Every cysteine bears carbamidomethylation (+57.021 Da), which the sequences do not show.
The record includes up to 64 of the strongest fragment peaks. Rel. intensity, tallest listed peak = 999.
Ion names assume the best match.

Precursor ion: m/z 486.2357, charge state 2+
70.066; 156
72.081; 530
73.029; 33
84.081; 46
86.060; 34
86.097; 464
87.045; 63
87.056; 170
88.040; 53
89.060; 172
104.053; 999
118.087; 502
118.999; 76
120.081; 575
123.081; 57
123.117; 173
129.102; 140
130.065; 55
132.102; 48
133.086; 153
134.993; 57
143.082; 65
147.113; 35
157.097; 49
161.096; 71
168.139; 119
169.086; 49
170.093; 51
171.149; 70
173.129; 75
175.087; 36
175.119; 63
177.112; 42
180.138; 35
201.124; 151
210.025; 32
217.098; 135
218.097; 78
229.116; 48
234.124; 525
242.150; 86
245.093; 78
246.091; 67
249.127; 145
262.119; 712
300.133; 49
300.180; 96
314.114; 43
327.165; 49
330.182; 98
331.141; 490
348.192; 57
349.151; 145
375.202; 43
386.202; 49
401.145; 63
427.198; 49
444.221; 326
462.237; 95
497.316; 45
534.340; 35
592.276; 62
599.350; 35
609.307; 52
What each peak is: 72.08 immonium V, 86.10 immonium L/I, 87.06 a1, 104.05 immonium M, 118.09 y1, 120.08 immonium F, 173.13 int. SL-CO, 201.12 int. SL, 218.10 int. NM-CO, 234.12 a2, 245.09 b2-NH3, 246.09 int. NM, 249.13 y2, 262.12 b2, 330.18 int. FSL-H2O, 331.14 b3-H2O, 348.19 int. FSL, 349.15 b3, 375.20 int. LFN, 444.22 b4-H2O, 462.24 b4, 592.28 b5-NH3, 609.31 b5
Proposed peptide: NFSLFNMV (0.99)
Formula: C45H66N10O12S | Monoisotopic mass: 970.4582 Da | Explained intensity: 70% | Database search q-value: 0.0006 | Species: Saccharomyces cerevisiae | Stretches of unproven order: N1-F2

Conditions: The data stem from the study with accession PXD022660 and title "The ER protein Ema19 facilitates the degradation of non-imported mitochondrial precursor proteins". Organisms in this study: Chlamydomonas reinhardtii and Saccharomyces cerevisiae. The sample: material: cell lysate; medium: full medium with 2% glucose; extract: GFP-Trap co-immunoprecipitation, on-bead tryptic digest. Protease used: trypsin. MS used: Q Exactive HF. Fragments with a clear isotope pattern were recalculated as singly charged ions.